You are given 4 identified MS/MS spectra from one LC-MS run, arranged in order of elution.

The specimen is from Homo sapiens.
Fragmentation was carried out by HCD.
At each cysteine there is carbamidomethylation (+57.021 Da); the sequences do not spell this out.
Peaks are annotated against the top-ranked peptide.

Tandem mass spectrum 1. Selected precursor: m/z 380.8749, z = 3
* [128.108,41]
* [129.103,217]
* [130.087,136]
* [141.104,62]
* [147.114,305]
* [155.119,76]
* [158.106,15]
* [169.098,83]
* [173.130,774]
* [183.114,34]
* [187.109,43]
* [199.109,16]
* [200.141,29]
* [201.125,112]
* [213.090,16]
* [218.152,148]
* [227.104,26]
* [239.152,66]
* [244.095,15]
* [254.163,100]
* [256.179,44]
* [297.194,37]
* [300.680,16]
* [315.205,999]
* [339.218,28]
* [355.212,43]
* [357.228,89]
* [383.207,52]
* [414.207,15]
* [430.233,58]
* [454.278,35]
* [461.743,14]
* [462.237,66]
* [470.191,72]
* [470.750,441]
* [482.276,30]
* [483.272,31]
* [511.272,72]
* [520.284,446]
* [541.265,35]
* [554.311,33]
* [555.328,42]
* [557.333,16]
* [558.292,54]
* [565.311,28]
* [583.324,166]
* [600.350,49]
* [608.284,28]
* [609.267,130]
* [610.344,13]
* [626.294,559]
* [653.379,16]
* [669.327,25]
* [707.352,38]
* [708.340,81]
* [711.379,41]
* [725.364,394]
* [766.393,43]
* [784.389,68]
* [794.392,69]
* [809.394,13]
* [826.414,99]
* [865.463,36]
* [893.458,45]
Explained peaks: [(147.114, "y1 +K"), (218.152, "y2 +A"), (315.205, "y3 +P"), (158.106, "y3^2"), (430.233, "y4 +D"), (558.292, "y5 +Q"), (784.389, "y7 +PE"), (470.750, "y8^2 +R"), (520.284, "y9^2 +V"), (201.125, "b2 +TV"), (357.228, "b3 +R"), (454.278, "b4 +P"), (583.324, "b5 +E"), (711.379, "b6 +Q"), (826.414, "b7 +D"), (462.237, "b8^2 +P"), (129.103, "y1-H2O"), (130.087, "y1-NH3"), (200.141, "y2-H2O"), (297.194, "y3-H2O"), (541.265, "y5-NH3"), (669.327, "y6-H2O"), (461.743, "y8-H2O^2"), (183.114, "b2-H2O"), (339.218, "b3-H2O"), (565.311, "b5-H2O"), (173.130, "a2"), (555.328, "a5"), (141.104, "int(PA-CO)"), (169.098, "int(PA)"), (199.109, "int(PE-CO)"), (213.090, "int(DP)"), (227.104, "int(PE)"), (244.095, "int(QD)"), (254.163, "int(RP)"), (256.179, "int(VR)"), (383.207, "int(RPE)"), (470.191, "int(PEQD)"), (482.276, "int(VRPE)")]
Rank 1: TVRPEQDPAK (99%)
Mods: none
Molecular formula: C48H81N15O17
Calculated mass: 1139.5935 Da

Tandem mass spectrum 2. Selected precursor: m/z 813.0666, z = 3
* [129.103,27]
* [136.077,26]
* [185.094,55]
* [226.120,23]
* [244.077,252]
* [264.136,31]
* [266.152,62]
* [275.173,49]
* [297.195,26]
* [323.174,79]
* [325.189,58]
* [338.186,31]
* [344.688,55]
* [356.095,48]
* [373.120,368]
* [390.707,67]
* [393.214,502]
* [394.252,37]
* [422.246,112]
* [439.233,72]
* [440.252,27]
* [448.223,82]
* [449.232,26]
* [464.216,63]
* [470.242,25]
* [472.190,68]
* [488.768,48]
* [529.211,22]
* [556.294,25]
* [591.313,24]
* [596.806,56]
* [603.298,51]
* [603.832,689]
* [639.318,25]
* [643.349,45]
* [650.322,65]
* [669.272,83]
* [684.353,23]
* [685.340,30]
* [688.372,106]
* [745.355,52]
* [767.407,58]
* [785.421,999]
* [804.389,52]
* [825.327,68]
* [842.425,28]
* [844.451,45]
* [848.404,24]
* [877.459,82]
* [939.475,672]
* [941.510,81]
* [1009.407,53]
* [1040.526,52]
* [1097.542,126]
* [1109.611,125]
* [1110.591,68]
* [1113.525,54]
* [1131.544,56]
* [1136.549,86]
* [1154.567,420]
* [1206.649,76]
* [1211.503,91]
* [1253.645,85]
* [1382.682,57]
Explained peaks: [(338.186, "y2 +YR"), (556.294, "y4 +AF"), (684.353, "y5 +Q"), (842.425, "y7 +GT"), (939.475, "y8 +P"), (470.242, "y8^2"), (1040.526, "y9 +T"), (1097.542, "y10 +G"), (1154.567, "y11 +G"), (1253.645, "y12 +V"), (1382.682, "y13 +E"), (685.340, "y18^3"), (1136.549, "y11-H2O"), (448.223, "int(TQAF)"), (136.077, "imm Y")]
Rank 1: (carb)-VLQVQRCQEVGGTPGTQAFYR (90%)
Mods: carbamylation on the N-terminus
Molecular formula: C104H165N33O33S
Calculated mass: 2436.1968 Da

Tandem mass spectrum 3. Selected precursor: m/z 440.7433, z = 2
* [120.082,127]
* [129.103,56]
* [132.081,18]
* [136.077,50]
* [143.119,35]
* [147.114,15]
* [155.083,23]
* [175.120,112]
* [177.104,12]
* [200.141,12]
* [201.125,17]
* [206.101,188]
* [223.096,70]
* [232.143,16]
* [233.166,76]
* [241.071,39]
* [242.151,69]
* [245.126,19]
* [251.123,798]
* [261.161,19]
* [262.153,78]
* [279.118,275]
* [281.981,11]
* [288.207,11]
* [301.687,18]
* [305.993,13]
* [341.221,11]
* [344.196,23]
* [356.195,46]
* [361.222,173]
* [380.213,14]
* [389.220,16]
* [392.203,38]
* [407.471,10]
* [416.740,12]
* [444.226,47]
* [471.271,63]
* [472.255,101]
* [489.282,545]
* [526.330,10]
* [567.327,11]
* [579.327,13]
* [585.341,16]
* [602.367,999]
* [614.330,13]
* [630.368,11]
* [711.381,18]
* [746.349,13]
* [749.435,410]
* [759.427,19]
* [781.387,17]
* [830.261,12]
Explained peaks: [(175.120, "y1 +R"), (262.153, "y2 +S"), (361.222, "y3 +V"), (489.282, "y4 +Q"), (602.367, "y5 +I"), (301.687, "y5^2"), (749.435, "y6 +F"), (279.118, "b2 +MF"), (392.203, "b3 +I"), (245.126, "y2-NH3"), (344.196, "y3-NH3"), (471.271, "y4-H2O"), (472.255, "y4-NH3"), (585.341, "y5-NH3"), (251.123, "a2"), (233.166, "int(FI-CO)"), (242.151, "int(IQ)"), (261.161, "int(FI)"), (341.221, "int(IQV)"), (389.220, "int(FIQ)"), (120.082, "imm F")]
Rank 1: MFIQVSR (99%)
Mods: none
Molecular formula: C39H65N11O10S
Calculated mass: 879.4637 Da

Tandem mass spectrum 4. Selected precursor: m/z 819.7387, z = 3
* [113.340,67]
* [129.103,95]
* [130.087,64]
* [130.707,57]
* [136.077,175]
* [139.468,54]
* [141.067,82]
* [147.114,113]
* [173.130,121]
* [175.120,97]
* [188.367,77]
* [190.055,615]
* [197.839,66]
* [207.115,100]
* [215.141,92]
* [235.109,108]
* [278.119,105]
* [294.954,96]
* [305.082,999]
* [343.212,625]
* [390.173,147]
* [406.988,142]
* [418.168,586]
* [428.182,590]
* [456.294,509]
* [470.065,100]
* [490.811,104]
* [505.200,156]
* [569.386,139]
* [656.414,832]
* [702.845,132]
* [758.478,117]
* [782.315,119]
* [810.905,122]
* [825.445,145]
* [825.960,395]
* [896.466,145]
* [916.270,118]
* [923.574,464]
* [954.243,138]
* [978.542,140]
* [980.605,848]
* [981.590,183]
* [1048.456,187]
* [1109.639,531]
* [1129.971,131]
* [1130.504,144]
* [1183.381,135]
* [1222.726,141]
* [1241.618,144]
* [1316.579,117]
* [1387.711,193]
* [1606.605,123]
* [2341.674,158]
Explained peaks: [(175.120, "y1 +R"), (343.212, "y3 +PA"), (456.294, "y4 +L"), (569.386, "y5 +I"), (656.414, "y6 +S"), (923.574, "y9 +PGL"), (980.605, "y10 +G"), (1109.639, "y11 +E"), (1222.726, "y12 +I"), (825.445, "y16^2"), (190.055, "b1 +(ac)-M(ox)"), (305.082, "b2 +D"), (418.168, "b3 +L"), (505.200, "b4 +S"), (390.173, "a3"), (428.182, "int(PSQD)")]
Rank 1: (ac)-M(ox)DLSSSEPSQDIEGPGLSILPAR (99%)
Mods: acetylation on the N-terminus and oxidation on M1
Molecular formula: C103H169N27O40S
Calculated mass: 2456.1741 Da